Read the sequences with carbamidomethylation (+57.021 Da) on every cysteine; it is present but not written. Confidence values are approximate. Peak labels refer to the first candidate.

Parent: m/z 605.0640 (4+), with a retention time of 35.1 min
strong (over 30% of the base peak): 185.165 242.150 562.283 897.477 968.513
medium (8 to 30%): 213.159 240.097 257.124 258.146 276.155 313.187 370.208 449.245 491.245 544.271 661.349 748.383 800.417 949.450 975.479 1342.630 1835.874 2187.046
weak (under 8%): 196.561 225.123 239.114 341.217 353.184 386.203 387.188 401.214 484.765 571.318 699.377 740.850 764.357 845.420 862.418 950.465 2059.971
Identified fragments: 276.155 [y(2) +EK], 491.245 [y(4) +SQ], 562.283 [y(5) +A], 661.349 [y(6) +V], 748.383 [y(7) +S], 862.418 [y(8) +N], 949.450 [y(9) +S], 1342.630 [y(12) +HQQ], 1835.874 [y(16)], 213.159 [b(2) +VL], 341.217 [b(3) +Q], 258.146 [y(2)-H2O], 386.203 [y(3)-H2O], 387.188 [y(3)-NH3], 544.271 [y(5)-H2O], 2187.046 [y(19)-H2O], 185.165 [a(2)], 257.124 [internal-QQ], 370.208 [internal-LQQ]
ID: VLQQLGWLHHQQSNSVASQEK (99%)
Chemical formula: C105H165N33O33; Precursor mass error: +0.9 ppm; From protein: Uncharacterized protein (SMACR_04199, A0A8S8ZGA8); Protein positions: 256-276; Taxon: Sordaria macrospora; Order not shown by the fragments: V1-L2, Q4-L5, G6-H9, H10-Q12, S18-Q19, E20-K21
Probable co-eluting peptide: LQAPTGAGLPER [z=2] - 242.150 [b(2)], 313.187 [b(3)], 401.214 [y(3)], 571.318 [y(5)], 699.377 [y(7)], 897.477 [y(9)], 968.513 [y(10)]

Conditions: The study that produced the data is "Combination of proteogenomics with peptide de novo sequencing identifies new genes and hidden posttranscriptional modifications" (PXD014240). The sample was obtained from Sordaria macrospora. Sample conditions: strain: R19027 (wild type); genotype: wild type; genome: PRJNA391581; material: mycelium; time: 7 days; medium: BMM liquid medium; method: trypsin digestion, pH 8. Protease: trypsin.